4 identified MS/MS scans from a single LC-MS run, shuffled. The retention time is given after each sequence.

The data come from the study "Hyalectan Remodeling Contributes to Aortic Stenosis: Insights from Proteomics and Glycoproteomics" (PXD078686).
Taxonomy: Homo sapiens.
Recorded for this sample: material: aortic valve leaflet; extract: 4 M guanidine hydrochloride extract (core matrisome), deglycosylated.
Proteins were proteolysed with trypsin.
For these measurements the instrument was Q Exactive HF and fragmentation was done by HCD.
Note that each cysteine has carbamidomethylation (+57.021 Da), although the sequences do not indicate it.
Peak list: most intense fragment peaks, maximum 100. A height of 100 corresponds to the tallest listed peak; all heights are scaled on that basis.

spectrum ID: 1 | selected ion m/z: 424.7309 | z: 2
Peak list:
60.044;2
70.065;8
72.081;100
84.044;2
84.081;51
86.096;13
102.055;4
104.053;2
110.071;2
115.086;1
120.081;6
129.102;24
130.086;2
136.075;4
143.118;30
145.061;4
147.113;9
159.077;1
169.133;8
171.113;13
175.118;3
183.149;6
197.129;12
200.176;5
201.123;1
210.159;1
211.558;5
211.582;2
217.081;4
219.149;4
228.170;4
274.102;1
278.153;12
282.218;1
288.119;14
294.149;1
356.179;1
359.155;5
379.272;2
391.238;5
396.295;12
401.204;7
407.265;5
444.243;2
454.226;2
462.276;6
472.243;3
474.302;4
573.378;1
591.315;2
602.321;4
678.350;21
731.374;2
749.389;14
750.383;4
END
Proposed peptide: VASEALMK [firm, 99%]
Ions assigned: y1 147.113, y2 278.153, y3 391.238, y4 462.276, y5 591.315, y6 678.350, y7 749.389, b2 171.113, y1-H2O 129.102, y1-NH3 130.086, y7-H2O 731.374, a2 143.118, internal AS 159.077, internal SE 217.081, internal ASE 288.119, internal ASEA 359.155, internal SEAL 401.204, imm(S) 60.044, imm(V) 72.081, imm(E-H2O) 84.044, imm(K-NH3) 84.081, imm(L/I) 86.096, imm(E) 102.055, imm(M) 104.053
tR = 17.8 min

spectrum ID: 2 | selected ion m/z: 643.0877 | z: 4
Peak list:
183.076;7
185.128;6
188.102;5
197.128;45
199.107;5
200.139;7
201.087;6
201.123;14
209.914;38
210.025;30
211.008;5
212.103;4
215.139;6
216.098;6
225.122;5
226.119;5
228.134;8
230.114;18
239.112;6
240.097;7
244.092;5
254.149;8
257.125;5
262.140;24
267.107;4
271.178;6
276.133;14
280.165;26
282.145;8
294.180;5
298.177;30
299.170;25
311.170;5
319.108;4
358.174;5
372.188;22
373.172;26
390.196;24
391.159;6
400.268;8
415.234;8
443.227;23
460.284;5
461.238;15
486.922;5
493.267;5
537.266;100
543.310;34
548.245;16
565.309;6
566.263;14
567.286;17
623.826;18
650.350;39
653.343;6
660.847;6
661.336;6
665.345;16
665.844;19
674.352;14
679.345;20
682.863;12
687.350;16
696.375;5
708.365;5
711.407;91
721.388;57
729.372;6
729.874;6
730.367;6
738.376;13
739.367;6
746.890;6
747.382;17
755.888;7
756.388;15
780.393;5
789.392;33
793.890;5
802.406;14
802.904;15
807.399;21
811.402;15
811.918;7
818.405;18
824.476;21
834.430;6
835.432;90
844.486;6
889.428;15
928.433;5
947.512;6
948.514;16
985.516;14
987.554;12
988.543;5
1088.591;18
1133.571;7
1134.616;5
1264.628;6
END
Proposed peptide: EAVEHLQKSELTQQLNALFQDK [firm, 99%]
Ions assigned: y2 262.140, y3 390.196, y4 537.266, y5 650.350, y6 721.388, y7 835.432, y8 948.514, y11++ 653.343, b2 201.087, b6 679.345, b7 807.399, b13++ 747.382, y3-H2O 372.188, y3-NH3 373.172, y7-NH3 818.405, b2-H2O 183.076, b3-H2O 282.145, b5-H2O 548.245, b6-H2O 661.336, b7-H2O 789.392, b10-H2O++ 567.286, b11-H2O++ 623.826, b12-H2O++ 674.352, b13-H2O++ 738.376, b14-H2O++ 802.406, b14-NH3++ 802.904, internal AL 185.128, internal LT-H2O 197.128, internal LN-CO 200.139, internal TQ-H2O 212.103, internal LT 215.139, internal QD-CO 216.098, internal LN 228.134, internal TQ 230.114, internal EH-CO 239.112, internal QD 244.092, internal QQ 257.125, internal EH 267.107, internal FQ 276.133, internal LNA 299.170, internal TQQ 358.174, internal FQD 391.159
tR = 67.8 min

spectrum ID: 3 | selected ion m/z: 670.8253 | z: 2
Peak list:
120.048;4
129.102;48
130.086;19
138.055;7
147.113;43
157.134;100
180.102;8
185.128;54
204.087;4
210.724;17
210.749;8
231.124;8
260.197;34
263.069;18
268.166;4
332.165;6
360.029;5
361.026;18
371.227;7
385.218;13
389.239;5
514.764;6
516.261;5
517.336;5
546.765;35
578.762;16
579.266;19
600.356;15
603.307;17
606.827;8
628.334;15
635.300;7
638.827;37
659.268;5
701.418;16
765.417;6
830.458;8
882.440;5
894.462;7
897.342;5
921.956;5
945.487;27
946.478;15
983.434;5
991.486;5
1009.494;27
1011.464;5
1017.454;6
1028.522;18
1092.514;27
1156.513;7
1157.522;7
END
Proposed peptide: ALM(+15.99)DETM(+15.99)KELK [firm, 99%]
Ions assigned: y1 147.113, y2 260.197, y3 389.239, y4 517.336, y6 765.417, y7 894.462, y8 1009.494, y9 1156.513, y9++ 578.762, y10++ 635.300, b2 185.128, b3 332.165, y1-H2O 129.102, y1-NH3 130.086, y3-H2O 371.227, y6-CH4SO 701.418, y7-CH4SO 830.458, y8-CH4SO 945.487, y8-H2O 991.486, y9-CH4SO++ 546.765, y10-CH4SO++ 603.307, b3-CH4SO 268.166, b6-H2O 659.268, b9-CH4SO 1017.454, a2 157.134, p-CH4SO++ 638.827, internal M(+15.99)D 263.069, y9++ M+1 579.266, y9 M+1 1157.522
tR = 13.1 min

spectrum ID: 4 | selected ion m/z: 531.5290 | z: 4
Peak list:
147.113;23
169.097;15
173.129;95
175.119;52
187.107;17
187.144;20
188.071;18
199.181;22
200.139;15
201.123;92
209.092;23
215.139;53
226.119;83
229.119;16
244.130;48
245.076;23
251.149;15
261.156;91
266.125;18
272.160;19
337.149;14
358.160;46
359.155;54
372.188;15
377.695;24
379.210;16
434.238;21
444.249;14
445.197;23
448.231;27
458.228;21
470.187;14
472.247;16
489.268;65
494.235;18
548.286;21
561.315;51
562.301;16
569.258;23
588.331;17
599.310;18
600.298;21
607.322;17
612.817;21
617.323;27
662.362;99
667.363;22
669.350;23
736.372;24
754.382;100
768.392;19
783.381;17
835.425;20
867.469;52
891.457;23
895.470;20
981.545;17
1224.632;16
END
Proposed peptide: VDKDLQSLEDILHQVENK [firm, 99%]
Ions assigned: y1 147.113, y2 261.156, y4 489.268, y5 617.323, y6 754.382, y6++ 377.695, y7 867.469, y7++ 434.238, y9++ 548.286, y10 1224.632, y10++ 612.817, y11++ 669.350, b4 458.228, y2-NH3 244.130, y3-H2O 372.188, y4-NH3 472.247, y5-H2O 599.310, y5-NH3 600.298, y6-H2O 736.372, b7-H2O 768.392, a2 187.107, internal LED 358.160, internal DKD 359.155, internal LHQ 379.210, internal HQVE 494.235
tR = 78.6 min